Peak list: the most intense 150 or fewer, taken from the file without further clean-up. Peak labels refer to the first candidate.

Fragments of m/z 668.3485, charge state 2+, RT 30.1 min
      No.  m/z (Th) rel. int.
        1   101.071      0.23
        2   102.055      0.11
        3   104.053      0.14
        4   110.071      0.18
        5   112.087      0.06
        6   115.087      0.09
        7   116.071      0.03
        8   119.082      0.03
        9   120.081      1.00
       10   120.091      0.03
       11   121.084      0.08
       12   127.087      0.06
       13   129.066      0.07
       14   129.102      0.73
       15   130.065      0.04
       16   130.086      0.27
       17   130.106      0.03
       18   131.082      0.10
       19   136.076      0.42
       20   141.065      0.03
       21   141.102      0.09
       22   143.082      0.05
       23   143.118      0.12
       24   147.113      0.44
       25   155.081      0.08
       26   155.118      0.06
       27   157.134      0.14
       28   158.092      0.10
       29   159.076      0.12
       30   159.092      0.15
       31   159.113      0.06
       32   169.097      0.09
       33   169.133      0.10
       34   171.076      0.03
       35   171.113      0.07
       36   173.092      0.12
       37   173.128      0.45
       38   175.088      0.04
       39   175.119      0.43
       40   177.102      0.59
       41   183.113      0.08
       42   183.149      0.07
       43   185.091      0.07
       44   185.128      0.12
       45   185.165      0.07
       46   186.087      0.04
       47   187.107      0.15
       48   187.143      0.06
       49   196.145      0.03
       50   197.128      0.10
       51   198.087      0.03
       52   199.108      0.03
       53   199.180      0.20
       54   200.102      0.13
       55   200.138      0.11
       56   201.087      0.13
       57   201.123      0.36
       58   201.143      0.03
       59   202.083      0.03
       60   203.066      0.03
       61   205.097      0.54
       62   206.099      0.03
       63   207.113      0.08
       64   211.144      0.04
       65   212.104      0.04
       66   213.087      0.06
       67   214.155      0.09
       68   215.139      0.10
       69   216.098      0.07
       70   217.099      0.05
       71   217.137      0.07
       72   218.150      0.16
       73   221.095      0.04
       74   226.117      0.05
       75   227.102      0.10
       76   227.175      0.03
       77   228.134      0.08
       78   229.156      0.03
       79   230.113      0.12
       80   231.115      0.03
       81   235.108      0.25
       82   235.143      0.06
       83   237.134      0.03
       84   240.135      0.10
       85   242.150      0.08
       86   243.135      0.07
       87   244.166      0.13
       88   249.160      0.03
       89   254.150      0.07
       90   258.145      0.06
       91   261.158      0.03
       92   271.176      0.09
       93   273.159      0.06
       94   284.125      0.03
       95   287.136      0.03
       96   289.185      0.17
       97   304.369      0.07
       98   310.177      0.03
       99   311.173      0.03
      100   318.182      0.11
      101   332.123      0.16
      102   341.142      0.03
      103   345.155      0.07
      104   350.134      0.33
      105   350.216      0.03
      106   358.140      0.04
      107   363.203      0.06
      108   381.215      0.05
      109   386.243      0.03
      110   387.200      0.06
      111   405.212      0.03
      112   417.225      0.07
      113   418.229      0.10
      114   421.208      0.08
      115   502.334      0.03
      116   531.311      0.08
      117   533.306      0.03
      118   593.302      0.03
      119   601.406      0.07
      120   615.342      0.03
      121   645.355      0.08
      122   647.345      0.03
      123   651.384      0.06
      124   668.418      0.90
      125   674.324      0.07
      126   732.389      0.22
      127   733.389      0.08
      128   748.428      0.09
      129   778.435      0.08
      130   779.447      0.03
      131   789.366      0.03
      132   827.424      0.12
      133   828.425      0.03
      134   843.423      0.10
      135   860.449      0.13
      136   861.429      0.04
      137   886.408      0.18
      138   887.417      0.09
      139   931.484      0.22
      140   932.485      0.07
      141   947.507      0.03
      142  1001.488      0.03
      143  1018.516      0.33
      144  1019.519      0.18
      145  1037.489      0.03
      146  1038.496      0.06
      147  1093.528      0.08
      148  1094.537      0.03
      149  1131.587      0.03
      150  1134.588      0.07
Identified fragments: 147.113 = y1 +K | 218.150 = y2 +A | 289.185 = y3 +A | 418.229 = y4 +E | 531.311 = y5 +L | 645.355 = y6 +N | 732.389 = y7 +S | 860.449 = y8 +Q | 931.484 = y9 +A | 1018.516 = y10 +S | 205.097 = b2 +GF | 318.182 = b3 +L | 405.212 = b4 +S | 129.102 = y1-H2O | 130.086 = y1-NH3 | 200.138 = y2-H2O | 201.123 = y2-NH3 | 271.176 = y3-H2O | 843.423 = y8-NH3 | 1001.488 = y10-NH3 | 387.200 = b4-H2O | 177.102 = a2 | 287.136 = internal SAQ | 101.071 = immonium Q | 102.055 = immonium E | 120.081 = immonium F | 121.084 = immonium F isotope | 130.106 = y1-H2O isotope | 201.143 = y2-H2O isotope | 206.099 = b2 isotope | 733.389 = y7 isotope | 932.485 = y9 isotope | 1019.519 = y10 isotope
Sequence: GFLSAQSNLEAAK
How sure: 0.99
Other contenders: none
Formula: C58H94N16O20
Calculated mass: 1334.6830 Da
Mass error: -0.4 ppm
Intensity explained: 39%
Bond coverage: 11 of 12
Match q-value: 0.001
Measured neutral mass: 1334.682 Da

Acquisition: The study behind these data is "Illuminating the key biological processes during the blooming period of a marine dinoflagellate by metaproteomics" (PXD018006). Taxon: Prorocentrum donghaiense. Metaproteomic comparison of field-collected cells of the bloom-forming marine dinoflagellate Prorocentrum donghaiense at non-bloom, mid-bloom and late-bloom stages, asking how high biomass growth is sustained under low CO2 and inorganic nutrients. The deposited runs appear to be high-pH fractions of peptide samples. Recorded for this sample: material: cells (field phytoplankton); setting: coastal sea, dinoflagellate bloom area; extract: tryptic peptides, high-pH reversed-phase fraction. Proteins were subjected to digestion with trypsin. Peptides were fragmented with HCD and the spectra were recorded on Q Exactive HF.